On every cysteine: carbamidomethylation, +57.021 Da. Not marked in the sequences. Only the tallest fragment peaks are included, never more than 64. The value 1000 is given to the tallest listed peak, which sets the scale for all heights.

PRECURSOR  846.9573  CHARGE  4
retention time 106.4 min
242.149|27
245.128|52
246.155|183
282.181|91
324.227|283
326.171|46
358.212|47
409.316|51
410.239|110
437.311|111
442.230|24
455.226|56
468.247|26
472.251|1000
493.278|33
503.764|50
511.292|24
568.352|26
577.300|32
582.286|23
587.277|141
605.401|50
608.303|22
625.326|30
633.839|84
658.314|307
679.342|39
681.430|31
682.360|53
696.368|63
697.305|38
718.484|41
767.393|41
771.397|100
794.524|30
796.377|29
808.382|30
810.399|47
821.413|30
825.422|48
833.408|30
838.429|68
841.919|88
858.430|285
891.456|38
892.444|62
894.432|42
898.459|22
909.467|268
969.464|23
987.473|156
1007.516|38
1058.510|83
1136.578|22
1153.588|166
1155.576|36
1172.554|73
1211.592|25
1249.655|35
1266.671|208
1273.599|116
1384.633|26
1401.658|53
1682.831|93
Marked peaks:
246.155: y2+
472.251: y4+
587.277: y5+
658.314: y6+
771.397: y7+
858.430: y8+
987.473: y9+
1058.510: y10+
1172.554: y11+
1273.599: y12+
1401.658: y13+
1682.831: y16+
841.919: y16++
898.459: y17++
442.230: b4+
767.393: b7+
838.429: b8+
909.467: b9+
1153.588: b11+
1266.671: b12+
455.226: y4-NH3+
969.464: y9-H2O+
1384.633: y13-NH3+
833.408: y16-NH3++
891.456: b9-H2O+
892.444: b9-NH3+
1249.655: b12-NH3+
242.149: int LQ
245.128: int PF
282.181: int LPA
324.227: int LPL
326.171: int PLD
358.212: int PFL
410.239: int PALQ
437.311: int LPLL
468.247: int PLDAA
568.352: int PFLPL
605.401: int PLLLPA
625.326: int PALQTN
681.430: int PFLPLL
Ranked matches:
* LVDNPLDAAPFLPLLLPALQTNAESIADPEAR - high
Theoretical neutral mass: 3383.7977 Da
Precursor mass error: +0.7 ppm
Intensity explained: 83%
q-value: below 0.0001
Species: Phaeodactylum tricornutum
Neutral mass: 3383.800 Da
Residues the ladder does not order: L1-N4, P5-D7, P10-F11, P13-L15, P17-L19, P29-E30, A31-R32

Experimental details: Species sampled: Phaeodactylum tricornutum. Conditions of this sample: material: cells. The proteins had been digested by trypsin. Acquired on Q Exactive Plus.